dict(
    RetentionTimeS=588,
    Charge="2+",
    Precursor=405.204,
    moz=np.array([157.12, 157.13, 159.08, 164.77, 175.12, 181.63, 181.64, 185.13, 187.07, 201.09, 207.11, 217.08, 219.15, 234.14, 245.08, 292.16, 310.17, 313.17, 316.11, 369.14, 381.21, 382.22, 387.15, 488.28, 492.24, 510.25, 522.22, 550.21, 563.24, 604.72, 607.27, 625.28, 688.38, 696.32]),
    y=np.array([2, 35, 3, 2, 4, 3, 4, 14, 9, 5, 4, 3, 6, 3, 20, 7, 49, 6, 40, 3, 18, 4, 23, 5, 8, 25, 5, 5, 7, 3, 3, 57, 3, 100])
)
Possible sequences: {"LADEAYK": "high, 99%"}
Modified residues: none; Intensity explained: 86%; Backbone bonds with an ion: 5 of 6; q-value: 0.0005; Taxon: Saccharomyces cerevisiae; Measured neutral mass: 808.393 Da; Order taken from the database: Y6-K7
Peaks accounted for:
ion	m/z
a2	157.13
int AD-CO	159.08
b2	185.13
int AD	187.07
int EA	201.09
int DE-CO	217.08
int DE	245.08
y2-H2O	292.16
y2	310.17
int ADE	316.11
y3	381.21
int ADEA	387.15
y4-H2O	492.24
y4	510.25
y5-H2O	607.27
y5	625.28
y6	696.32

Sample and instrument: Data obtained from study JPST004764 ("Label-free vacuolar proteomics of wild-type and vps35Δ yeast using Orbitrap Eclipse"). The sample was taken from Saccharomyces cerevisiae. Vacuole isolation from stationary-phase cells; digestion with the Preomics iST kit; label-free DDA on an Orbitrap Eclipse with FAIMS (-45/-65 V); Proteome Discoverer search against UniProt yeast, 1% FDR. Conditions of this sample: strain: BY4741; material: isolated vacuoles; genotype: vps35 deletion; time: stationary phase. The digestion used trypsin. Mass spectrometer: Orbitrap Eclipse. Fragmentation method: HCD.